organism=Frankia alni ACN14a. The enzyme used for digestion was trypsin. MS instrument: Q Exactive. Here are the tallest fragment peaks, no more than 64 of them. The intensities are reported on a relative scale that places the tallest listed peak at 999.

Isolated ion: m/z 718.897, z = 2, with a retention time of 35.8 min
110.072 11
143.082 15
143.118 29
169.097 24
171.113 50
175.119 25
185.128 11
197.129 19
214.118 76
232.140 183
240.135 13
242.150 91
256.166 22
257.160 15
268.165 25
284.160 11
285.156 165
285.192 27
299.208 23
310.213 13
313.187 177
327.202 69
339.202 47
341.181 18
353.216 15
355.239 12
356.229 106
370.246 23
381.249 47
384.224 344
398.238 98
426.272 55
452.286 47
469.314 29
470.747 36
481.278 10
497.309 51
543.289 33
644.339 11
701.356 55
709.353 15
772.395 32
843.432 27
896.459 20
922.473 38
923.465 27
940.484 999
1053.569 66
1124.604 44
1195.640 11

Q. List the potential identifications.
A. AVAAAIPAAGTPVDGR (99%)

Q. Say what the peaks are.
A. 143.08 (int AA); 143.12 (a_2); 169.10 (int PA); 171.11 (b_2); 175.12 (y_1); 185.13 (int AI); 197.13 (int PV); 214.12 (int AAA); 232.14 (y_2); 240.14 (int PAA); 242.15 (b_3); 256.17 (int AAI); 285.19 (a_4); 313.19 (b_4); 327.20 (int AAAI); 353.22 (int AAIP); 356.23 (a_5); 384.22 (b_5); 469.31 (a_6); 470.75 (y_10^2+); 497.31 (b_6); 543.29 (y_5); 644.34 (y_6); 701.36 (y_7); 772.40 (y_8); 843.43 (y_9); 922.47 (y_10-H2O); 923.47 (y_10-NH3); 940.48 (y_10); 1053.57 (y_11); 1124.60 (y_12); 1195.64 (y_13)

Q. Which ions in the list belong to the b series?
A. b2, b3, b4, b5 and b6.

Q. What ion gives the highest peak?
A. m/z 940.484 is due to y_10, that is, the last 10 residues (PAAGTPVDGR), charge 1+.

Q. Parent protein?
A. Isoleucine--tRNA ligase (ileS, Q0RNN0), residues 926 to 941.

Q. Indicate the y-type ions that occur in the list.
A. y1, y2, y5, y6, y7, y8, y9, y10, y11, y12 and y13.